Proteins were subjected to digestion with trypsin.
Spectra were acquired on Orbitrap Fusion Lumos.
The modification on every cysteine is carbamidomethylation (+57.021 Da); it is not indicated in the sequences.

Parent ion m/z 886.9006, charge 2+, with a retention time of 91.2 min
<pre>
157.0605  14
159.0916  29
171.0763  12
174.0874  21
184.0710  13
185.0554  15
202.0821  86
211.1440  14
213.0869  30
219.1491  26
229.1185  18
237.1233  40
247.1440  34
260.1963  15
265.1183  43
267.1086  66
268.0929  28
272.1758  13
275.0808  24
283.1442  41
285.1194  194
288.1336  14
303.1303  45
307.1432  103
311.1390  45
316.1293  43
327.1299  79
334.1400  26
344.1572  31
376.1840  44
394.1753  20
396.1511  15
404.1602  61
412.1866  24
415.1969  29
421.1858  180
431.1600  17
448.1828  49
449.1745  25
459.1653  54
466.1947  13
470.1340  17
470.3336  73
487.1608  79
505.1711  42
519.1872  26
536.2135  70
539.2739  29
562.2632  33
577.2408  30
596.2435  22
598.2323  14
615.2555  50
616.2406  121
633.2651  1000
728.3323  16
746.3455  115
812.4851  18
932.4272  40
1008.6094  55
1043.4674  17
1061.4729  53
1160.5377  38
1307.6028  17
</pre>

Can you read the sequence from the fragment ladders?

Since the precursor at m/z 886.9006 has charge 2+, its neutral mass is 1771.787 Da.

We read the y series from the C-terminus, starting from water plus a proton (19.018):
y2 307.1432: +288.1254 = possibly C(+57.02) + K
y3 421.1858: +114.0426 = N
y4 536.2135: +115.0277 = D
y5 633.2651: +97.0516 = P
y6 746.3455: +113.0804 = L/I
y7 932.4272: +186.0817 = W
y8 1061.4729: +129.0457 = E
y9 1160.5377: +99.0648 = V
y10 1307.6028: +147.0651 = F
Delta mass, final y ion to intact peptide (MH+): 465.19 = residues left unassigned

Starting from a proton (1.007), the b series reads from the N-terminus:
b2 202.0821: +201.0748 = possibly N + S
b3 303.1303: +101.0482 = T
b4 466.1947: +163.0644 = Y

Reading, N- to C-terminus: [gap 201.0748]TYFVEWLPDN[gap 288.1254] (unresolved stretches are given as masses). L = Leu or Ile.

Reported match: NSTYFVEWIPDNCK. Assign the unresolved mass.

201.0748 = NS (calculated 201.075)
288.1254 = C(+57.02)K (calculated 288.126)
Its calculated mass is 1771.788 Da, and the precursor gives 1771.787.

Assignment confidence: 99%
Ions assigned:
- 307.1432: y2
- 421.1858: y3
- 536.2135: y4
- 633.2651: y5
- 746.3455: y6
- 932.4272: y7
- 1061.4729: y8
- 1160.5377: y9
- 1307.6028: y10
- 202.0821: b2
- 303.1303: b3
- 466.1947: b4
- 404.1602: y3-NH3
- 519.1872: y4-NH3
- 615.2555: y5-H2O
- 616.2406: y5-NH3
- 728.3323: y6-H2O
- 1043.4674: y8-H2O
- 184.0710: b2-H2O
- 185.0554: b2-NH3
- 285.1194: b3-H2O
- 448.1828: b4-H2O
- 174.0874: a2
- 211.1440: int. IP
- 213.0869: int. PD
- 219.1491: int. FV-CO
- 229.1185: int. VE
- 237.1233: int. TY-CO
- 247.1440: int. FV
- 265.1183: int. TY
- 275.0808: int. NC
- 283.1442: int. YF-CO
- 288.1336: int. EW-CO
- 311.1390: int. YF
- 316.1293: int. EW
- 327.1299: int. PDN
- 376.1840: int. FVE
- 394.1753: int. TYF-H2O
- 412.1866: int. TYF
- 415.1969: int. VEW
- 487.1608: int. PDNC
- 562.2632: int. FVEW
- 159.0916: imm. W